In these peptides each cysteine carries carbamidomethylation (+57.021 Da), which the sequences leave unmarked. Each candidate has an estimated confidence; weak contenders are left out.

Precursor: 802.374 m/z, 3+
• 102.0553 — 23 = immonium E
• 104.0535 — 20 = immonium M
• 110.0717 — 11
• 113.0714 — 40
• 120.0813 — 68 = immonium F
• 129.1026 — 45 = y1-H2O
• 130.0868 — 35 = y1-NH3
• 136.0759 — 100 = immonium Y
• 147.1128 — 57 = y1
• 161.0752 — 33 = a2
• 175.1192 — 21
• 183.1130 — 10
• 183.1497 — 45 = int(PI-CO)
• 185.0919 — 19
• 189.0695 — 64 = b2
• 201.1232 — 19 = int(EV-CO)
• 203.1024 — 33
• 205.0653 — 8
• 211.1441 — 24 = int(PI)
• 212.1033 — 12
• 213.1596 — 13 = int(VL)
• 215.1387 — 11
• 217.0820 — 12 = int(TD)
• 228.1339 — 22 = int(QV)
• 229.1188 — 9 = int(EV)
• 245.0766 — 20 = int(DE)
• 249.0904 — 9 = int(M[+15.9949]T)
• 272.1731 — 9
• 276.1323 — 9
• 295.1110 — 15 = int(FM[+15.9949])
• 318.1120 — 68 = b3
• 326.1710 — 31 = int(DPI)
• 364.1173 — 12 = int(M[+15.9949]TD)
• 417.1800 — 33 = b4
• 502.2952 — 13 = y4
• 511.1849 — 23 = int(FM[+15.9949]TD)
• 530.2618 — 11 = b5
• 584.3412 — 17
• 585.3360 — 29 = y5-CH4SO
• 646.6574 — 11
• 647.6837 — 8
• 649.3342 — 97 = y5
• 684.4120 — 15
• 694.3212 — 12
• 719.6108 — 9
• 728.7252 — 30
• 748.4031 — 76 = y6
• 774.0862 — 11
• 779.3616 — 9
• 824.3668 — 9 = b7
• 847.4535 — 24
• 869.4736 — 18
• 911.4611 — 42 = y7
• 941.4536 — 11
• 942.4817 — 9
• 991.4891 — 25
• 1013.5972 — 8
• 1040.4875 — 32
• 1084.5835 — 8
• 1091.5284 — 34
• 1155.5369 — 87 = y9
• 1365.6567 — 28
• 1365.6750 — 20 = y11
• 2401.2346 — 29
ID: GMEVLFM[+15.9949]TDPIDEYVM[+15.9949]QQVK
Certainty: 99%
Molecular formula: C105H165N23O35S3 | Calculated mass: 2404.1001 Da | Share of listed intensity explained: 69% | Backbone bonds with an ion: 12 of 19 | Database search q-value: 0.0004 | Protein match: Heat shock protein 83 (HSP83, P12861) | Protein's organism: Trypanosoma brucei | Observed mass: 2404.100 Da | Order taken from the database: G1-M2, F6-M7, T8-D9, P10-I11, D12-E13, Q17-V19

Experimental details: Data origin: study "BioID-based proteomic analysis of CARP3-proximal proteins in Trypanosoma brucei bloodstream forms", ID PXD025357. The sample was taken from Trypanosoma brucei. Experimental condition: material: cells; time: bloodstream form. The enzyme used for digestion was trypsin. The data come from Q Exactive. Fragment peaks have been charge-reduced to 1+ wherever their charge could be determined.